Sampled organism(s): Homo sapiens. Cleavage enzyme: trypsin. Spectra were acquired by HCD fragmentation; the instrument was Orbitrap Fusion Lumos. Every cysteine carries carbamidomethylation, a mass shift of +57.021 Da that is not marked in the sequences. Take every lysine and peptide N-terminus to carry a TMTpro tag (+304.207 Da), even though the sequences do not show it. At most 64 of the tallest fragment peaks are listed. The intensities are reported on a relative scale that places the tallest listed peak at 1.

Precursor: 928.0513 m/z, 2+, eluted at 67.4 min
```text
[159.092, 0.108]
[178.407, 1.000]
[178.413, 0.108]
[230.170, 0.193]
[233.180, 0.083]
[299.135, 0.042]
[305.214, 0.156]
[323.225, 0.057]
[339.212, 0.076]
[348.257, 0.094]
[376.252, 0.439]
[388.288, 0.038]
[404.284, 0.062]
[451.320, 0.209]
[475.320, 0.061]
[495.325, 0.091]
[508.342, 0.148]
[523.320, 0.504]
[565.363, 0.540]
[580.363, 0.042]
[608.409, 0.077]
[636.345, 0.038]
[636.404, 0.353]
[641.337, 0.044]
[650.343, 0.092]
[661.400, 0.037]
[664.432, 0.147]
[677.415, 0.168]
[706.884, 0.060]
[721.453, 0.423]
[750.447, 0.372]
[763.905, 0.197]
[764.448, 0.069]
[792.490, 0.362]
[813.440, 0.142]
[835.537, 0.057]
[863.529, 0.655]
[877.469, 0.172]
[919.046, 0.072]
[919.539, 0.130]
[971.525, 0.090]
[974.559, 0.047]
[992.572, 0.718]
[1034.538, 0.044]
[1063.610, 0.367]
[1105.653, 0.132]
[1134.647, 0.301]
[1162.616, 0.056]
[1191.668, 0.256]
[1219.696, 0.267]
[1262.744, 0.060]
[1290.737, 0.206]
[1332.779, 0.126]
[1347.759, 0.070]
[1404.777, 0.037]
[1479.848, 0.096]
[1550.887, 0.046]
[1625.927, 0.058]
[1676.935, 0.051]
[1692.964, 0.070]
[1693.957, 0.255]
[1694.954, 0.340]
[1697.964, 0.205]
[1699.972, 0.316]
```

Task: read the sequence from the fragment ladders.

Precursor record: m/z 928.0513 | charge 2+ | neutral mass 1854.088 Da.

With water plus a proton (19.018) as the starting point, the y ladder from the C-terminus reads:
y1 451.320: +432.302 = K(+304.21)
y2 508.342: +57.022 = G
y3 565.363: +57.021 = G
y4 664.432: +99.069 = V
y5 721.453: +57.021 = G
y6 792.490: +71.037 = A
y? 1105.653: +313.163 = an unassigned stretch
y? 1219.696: +114.043 = N
y? 1332.779: +113.083 = L/I
y? 1479.848: +147.069 = F
End of the y ladder to MH+: 375.25 = A with the terminal +304.21

The b series goes from the N-terminus, and its starting value is a proton (1.007):
b1 376.252: +375.245 = A with the terminal +304.21
b2 523.320: +147.068 = F
b3 636.404: +113.084 = L/I
b4 750.447: +114.043 = N
b5 863.529: +113.082 = L/I
b6 992.572: +129.043 = E
b7 1063.610: +71.038 = A
b8 1134.647: +71.037 = A
b9 1191.668: +57.021 = G
b10 1290.737: +99.069 = V
b11 1347.759: +57.022 = G
b12 1404.777: +57.018 = G
Step from the final b ion to the whole peptide (MH+ - H2O): 432.31 = K(+304.21)

Answer: the peptide is AFINLEAAGVGGK, with calculated mass 1854.086 Da. Caveat: nothing in these steps tells L from I.

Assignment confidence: 0.99
Peak identities: b6 (992.572), b5 (863.529), y3 (565.363), b2 (523.320), b1 (376.252), y5 (721.453), b4 (750.447), b7 (1063.610), y6 (792.490), b3 (636.404), b8 (1134.647), y10 (1219.696), b9 (1191.668), y1 (451.320), b10 (1290.737), whole tag (305.214), y2 (508.342), y4 (664.432), y9 (1105.653), p-17^2 (919.539), y11 (1332.779), y12 (1479.848), a1 (348.257), a2 (495.325), a3 (608.409), p-18^2 (919.046), b11 (1347.759), a10 (1262.744), a5 (835.537), b6-18 (974.559), b12 (1404.777)